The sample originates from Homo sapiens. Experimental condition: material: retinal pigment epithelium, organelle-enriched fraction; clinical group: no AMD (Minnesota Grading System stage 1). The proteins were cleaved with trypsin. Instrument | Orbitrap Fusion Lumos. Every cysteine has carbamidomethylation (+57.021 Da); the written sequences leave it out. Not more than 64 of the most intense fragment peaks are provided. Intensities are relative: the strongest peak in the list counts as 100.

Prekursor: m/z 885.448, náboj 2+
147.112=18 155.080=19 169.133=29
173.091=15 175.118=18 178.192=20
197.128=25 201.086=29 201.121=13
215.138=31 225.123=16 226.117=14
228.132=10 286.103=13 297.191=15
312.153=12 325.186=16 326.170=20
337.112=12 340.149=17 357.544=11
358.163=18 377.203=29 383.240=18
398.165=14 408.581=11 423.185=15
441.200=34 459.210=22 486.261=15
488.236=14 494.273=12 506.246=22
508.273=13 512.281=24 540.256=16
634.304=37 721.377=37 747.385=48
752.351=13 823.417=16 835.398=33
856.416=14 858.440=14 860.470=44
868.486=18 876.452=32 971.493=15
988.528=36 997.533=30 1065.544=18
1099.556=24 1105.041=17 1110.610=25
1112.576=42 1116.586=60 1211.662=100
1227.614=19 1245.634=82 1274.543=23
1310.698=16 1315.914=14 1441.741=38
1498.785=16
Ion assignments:
- y1, 147.112
- y3, 377.203
- y4, 506.246
- y5, 634.304
- y6, 747.385
- y7, 860.470
- y8, 988.528
- y9, 1116.586
- y10, 1245.634
- y12, 1441.741
- y12(2+), 721.377
- y13, 1498.785
- b2, 201.086
- y4-18, 488.236
- y8-17, 971.493
- y9-17, 1099.556
- y10-18, 1227.614
- a2, 173.091
- GP internal, 155.080
- PV-28 internal, 169.133
- PV internal, 197.128
- AGP internal, 226.117
- AGPV internal, 325.186
- PVE internal, 326.170
Proposed peptide: AEAGPVEQQLLQETEK
Chance of being right: 99%
Other contenders: none
Monoisotopic mass: 1768.8843 Da
Matched intensity: 46%
Cleavages seen: 12 of 15
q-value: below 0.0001
Protein: A-kinase anchor protein 9 (AKAP9, Q99996)
Protein's organism: Homo sapiens
Precursor neutral mass: 1768.881 Da
Order not shown by the fragments: A1-E2, P5-V6, T14-E15